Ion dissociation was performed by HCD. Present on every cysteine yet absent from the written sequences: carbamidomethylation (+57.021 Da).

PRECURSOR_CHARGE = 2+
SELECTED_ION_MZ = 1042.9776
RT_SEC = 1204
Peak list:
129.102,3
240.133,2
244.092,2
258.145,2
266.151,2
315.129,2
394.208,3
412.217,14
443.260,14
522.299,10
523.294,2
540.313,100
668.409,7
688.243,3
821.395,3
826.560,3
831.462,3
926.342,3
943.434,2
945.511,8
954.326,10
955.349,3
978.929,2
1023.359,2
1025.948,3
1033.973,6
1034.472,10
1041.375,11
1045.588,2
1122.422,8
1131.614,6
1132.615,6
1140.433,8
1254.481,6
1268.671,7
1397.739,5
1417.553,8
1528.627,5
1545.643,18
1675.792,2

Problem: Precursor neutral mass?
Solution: It is 2083.941 Da, since (m/z − 1.00728) × 2 gives that value.

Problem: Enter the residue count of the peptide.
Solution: Its length is 18 residues.

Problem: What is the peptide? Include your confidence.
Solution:
1) AENEEDEHSVNYKPPAQK: 99%

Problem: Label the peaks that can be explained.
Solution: y1-H2O (129.102), int. EN (244.092), y2-NH3 (258.145), int. PPA (266.151), b3 (315.129), int. PPAQ (394.208), y4 (443.260), y5-NH3 (523.294), y5 (540.313), y6 (668.409), b6 (688.243), y14 2+ (821.395), y7 (831.462), y8 (945.511), b9-H2O (1023.359), parent-H2O 2+ (1033.973), parent-NH3 2+ (1034.472), b9 (1041.375), b10-H2O (1122.422), y10 (1131.614), y10 iso1 (1132.615), b10 (1140.433), b11 (1254.481), y11 (1268.671), b12 (1417.553), b13-NH3 (1528.627), b13 (1545.643)

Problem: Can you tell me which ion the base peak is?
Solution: mz=540.313; ion=y5; description=the last 5 residues (PPAQK), charge 1+

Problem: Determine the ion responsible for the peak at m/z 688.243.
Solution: The ion b6 accounts for m/z 688.243: the first 6 residues (AENEED), charge 1+.

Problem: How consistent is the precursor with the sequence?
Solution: Against the calculated m/z of 1042.9796, the error is -1.9 ppm.